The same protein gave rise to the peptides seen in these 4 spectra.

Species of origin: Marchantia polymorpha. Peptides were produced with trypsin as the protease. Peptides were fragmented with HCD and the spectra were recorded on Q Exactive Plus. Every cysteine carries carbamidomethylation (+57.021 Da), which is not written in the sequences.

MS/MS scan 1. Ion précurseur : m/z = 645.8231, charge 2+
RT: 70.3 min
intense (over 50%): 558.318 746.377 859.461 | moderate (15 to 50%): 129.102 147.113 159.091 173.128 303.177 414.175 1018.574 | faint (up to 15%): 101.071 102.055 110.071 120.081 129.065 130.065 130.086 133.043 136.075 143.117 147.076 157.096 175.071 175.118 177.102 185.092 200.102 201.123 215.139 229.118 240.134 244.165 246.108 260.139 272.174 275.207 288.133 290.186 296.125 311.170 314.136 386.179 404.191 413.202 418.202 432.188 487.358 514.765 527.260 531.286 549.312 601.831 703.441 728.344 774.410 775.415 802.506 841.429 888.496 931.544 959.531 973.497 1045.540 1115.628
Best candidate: SGTWITNIDGAR [99%]
Peak identities:
175.118 → y1 +R
303.177 → y3 +GA
418.202 → y4 +D
531.286 → y5 +I
746.377 → y7 +TN
859.461 → y8 +I
1045.540 → y9 +W
246.108 → b3 +SGT
432.188 → b4 +W
514.765 → y9-NH3++
414.175 → b4-H2O
527.260 → b5-H2O
404.191 → a4
159.091 → imm. W

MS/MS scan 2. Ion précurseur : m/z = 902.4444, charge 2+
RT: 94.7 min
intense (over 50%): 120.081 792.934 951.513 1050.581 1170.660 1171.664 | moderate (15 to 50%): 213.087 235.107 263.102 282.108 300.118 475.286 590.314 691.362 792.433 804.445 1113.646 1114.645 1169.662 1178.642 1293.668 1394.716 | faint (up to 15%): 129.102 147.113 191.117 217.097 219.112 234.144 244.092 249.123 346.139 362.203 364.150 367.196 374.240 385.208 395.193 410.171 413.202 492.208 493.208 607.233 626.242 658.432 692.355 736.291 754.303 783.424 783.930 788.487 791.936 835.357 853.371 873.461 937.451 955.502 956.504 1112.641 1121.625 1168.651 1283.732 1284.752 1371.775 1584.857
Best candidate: FDFTDGAVFITDLQSK [99%]
Peak identities:
147.113 → y1 +K
234.144 → y2 +S
362.203 → y3 +Q
475.286 → y4 +L
590.314 → y5 +D
691.362 → y6 +T
804.445 → y7 +I
951.513 → y8 +F
1050.581 → y9 +V
1121.625 → y10 +A
1178.642 → y11 +G
1293.668 → y12 +D
1394.716 → y13 +T
263.102 → b2 +FD
410.171 → b3 +F
626.242 → b5 +TD
754.303 → b7 +GA
853.371 → b8 +V
129.102 → y1-H2O
493.208 → b4-H2O
736.291 → b7-H2O
835.357 → b8-H2O
235.107 → a2
244.092 → internal DGA
249.123 → internal FT
346.139 → internal DFT-H2O
364.150 → internal DFT
120.081 → imm. F

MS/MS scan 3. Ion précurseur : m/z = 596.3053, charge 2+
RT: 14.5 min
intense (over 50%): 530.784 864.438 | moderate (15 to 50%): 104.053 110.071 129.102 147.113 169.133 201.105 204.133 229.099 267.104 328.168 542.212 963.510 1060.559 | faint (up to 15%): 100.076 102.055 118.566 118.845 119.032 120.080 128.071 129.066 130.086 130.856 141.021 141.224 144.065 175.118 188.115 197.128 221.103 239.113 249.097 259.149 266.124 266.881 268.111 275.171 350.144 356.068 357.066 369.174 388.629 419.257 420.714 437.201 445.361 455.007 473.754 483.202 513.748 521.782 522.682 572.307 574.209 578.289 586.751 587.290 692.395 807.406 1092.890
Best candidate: MPVGDTTASGKK [99%]
Peak identities:
147.113 → y1 +K
419.257 → y4 +SGK
692.395 → y7 +TTA
864.438 → y9 +GD
963.510 → y10 +V
1060.559 → y11 +P
530.784 → y11++
229.099 → b2 +MP
328.168 → b3 +V
129.102 → y1-H2O
130.086 → y1-NH3
521.782 → y11-H2O++
201.105 → a2
587.290 → prec-H2O++
169.133 → internal PV-CO
197.128 → internal PV
369.174 → internal PVGD
104.053 → imm. M

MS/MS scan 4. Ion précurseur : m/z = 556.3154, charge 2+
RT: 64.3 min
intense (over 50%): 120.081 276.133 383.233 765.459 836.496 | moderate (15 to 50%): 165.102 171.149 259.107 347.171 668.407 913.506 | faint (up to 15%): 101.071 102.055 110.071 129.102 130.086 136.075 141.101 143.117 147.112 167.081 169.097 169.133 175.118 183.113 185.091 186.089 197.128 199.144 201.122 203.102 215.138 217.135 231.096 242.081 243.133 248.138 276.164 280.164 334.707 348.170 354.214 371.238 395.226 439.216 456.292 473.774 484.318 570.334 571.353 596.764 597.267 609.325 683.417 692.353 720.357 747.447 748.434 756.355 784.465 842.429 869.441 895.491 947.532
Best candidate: FQAPPSIPVR [99%]
Peak identities:
175.118 → y1 +R
371.238 → y3 +PV
484.318 → y4 +I
571.353 → y5 +S
668.407 → y6 +P
334.707 → y6++
765.459 → y7 +P
383.233 → y7++
836.496 → y8 +A
276.133 → b2 +FQ
347.171 → b3 +A
354.214 → y3-NH3
747.447 → y7-H2O
748.434 → y7-NH3
947.532 → y9-NH3
473.774 → y9-H2O++
259.107 → b2-NH3
248.138 → a2
141.101 → internal AP-CO
167.081 → internal PS-H2O
169.097 → internal AP
169.133 → internal PV-CO
183.113 → internal SI-H2O
185.091 → internal PS
197.128 → internal PV
201.122 → internal SI
395.226 → internal PPSI
101.071 → imm. Q
120.081 → imm. F

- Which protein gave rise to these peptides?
  Zeaxanthin epoxidase, chloroplastic (AXG93_2381s1240, A0A176VND1).

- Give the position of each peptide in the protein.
  MPVGDTTASGKK (578-589), FDFTDGAVFITDLQSK (631-646), SGTWITNIDGAR (647-658), FQAPPSIPVR (659-668).

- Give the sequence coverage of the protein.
  50 of 707 residues; coverage 7%.